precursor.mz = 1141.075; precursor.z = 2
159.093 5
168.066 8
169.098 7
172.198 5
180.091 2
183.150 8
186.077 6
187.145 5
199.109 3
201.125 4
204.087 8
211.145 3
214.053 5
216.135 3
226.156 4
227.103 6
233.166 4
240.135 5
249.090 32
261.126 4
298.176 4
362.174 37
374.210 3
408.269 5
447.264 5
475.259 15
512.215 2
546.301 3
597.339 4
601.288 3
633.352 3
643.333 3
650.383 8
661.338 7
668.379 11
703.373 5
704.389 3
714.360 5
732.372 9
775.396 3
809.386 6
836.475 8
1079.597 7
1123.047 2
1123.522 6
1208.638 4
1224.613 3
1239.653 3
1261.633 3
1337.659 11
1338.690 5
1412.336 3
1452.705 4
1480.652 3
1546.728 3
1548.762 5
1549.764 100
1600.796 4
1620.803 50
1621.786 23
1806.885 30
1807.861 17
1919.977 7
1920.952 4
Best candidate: TM(ox)ILWAPDEESGVWLEQVR(+6)
Conf.: 99%
Mods: oxidation on M2 and a heavy SILAC label on R19; Monoisotopic mass: 2280.1192 Da; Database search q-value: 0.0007; Taxon: Homo sapiens; Observed mass: 2280.135 Da; Order not fixed by the main ion series: T1-M2, D8-E9, S11-V13, W14-E16, Q17-R19
Explained peaks:
| m/z | ion |
|---|---|
| 408.269 | y(3)+ |
| 836.475 | y(6)+ |
| 1079.597 | y(9)+ |
| 1208.638 | y(10)+ |
| 1452.705 | y(12)+ |
| 1549.764 | y(13)+ |
| 1620.803 | y(14)+ |
| 1806.885 | y(15)+ |
| 1919.977 | y(16)+ |
| 249.090 | b(2)+ |
| 362.174 | b(3)+ |
| 475.259 | b(4)+ |
| 661.338 | b(5)+ |
| 732.372 | b(6)+ |
| 298.176 | b(3)-CH4SO+ |
| 597.339 | b(5)-CH4SO+ |
| 643.333 | b(5)-H2O+ |
| 668.379 | b(6)-CH4SO+ |
| 714.360 | b(6)-H2O+ |
| 447.264 | a(4)+ |
| 169.098 | int(AP) |
| 261.126 | int(M(ox)I) |
| 374.210 | int(M(ox)IL) |
| 159.093 | W immonium |

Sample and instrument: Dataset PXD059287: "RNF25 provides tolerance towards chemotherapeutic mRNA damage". The sample derives from Homo sapiens. Recorded for this sample: strain: HAP1; material: cells; dose: 5 µM; time: 4 hours; extract: diGly (ubiquitin remnant) peptide enrichment. Proteins were digested with trypsin. MS2 spectra: HCD, acquired on Q Exactive Plus.